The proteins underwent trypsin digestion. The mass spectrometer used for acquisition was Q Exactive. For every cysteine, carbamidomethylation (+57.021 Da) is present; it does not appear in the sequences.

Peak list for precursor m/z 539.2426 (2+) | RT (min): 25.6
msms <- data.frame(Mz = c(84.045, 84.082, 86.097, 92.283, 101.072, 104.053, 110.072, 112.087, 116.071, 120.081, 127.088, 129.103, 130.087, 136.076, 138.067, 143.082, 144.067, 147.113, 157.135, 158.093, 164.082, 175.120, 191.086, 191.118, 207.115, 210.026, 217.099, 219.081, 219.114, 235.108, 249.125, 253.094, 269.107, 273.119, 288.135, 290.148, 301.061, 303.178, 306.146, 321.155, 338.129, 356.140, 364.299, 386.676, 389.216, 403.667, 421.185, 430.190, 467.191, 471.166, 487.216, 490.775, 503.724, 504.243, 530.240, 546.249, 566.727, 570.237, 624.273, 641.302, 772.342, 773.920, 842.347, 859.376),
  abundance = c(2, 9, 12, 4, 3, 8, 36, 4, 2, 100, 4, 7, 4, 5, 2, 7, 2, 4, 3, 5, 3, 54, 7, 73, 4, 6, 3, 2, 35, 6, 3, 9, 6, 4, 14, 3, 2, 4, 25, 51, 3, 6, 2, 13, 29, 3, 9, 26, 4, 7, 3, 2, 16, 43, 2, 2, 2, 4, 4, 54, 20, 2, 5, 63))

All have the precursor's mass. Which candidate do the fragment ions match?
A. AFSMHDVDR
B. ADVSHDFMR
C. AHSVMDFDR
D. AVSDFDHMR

Answer: A

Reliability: 99%
Peak labels: Imm-M at 104.053, Imm-H at 110.072, Imm-R-NH3 at 112.087, Imm-F at 120.081, y_1-NH3 at 158.093, y_1 at 175.120, SM-CO internal at 191.086, a_2 at 191.118, FS-CO internal at 207.115, FS-H2O internal at 217.099, SM internal at 219.081, b_2 at 219.114, FS internal at 235.108, HD internal at 253.094, MH internal at 269.107, y_2-NH3 at 273.119, b_3-H2O at 288.135, y_2 at 290.148, b_3 at 306.146, y_5 2+ at 321.155, SMH-H2O internal at 338.129, SMH internal at 356.140, y_6 2+ at 386.676, y_3 at 389.216, y_7-H2O 2+ at 421.185, y_7 2+ at 430.190, HDVD internal at 467.191, SMHD internal at 471.166, y_4-NH3 at 487.216, y_8 2+ at 503.724, y_4 at 504.243, precursor-H2O 2+ at 530.240, y_5-NH3 at 624.273, y_5 at 641.302, y_6 at 772.342, y_7-NH3 at 842.347, y_7 at 859.376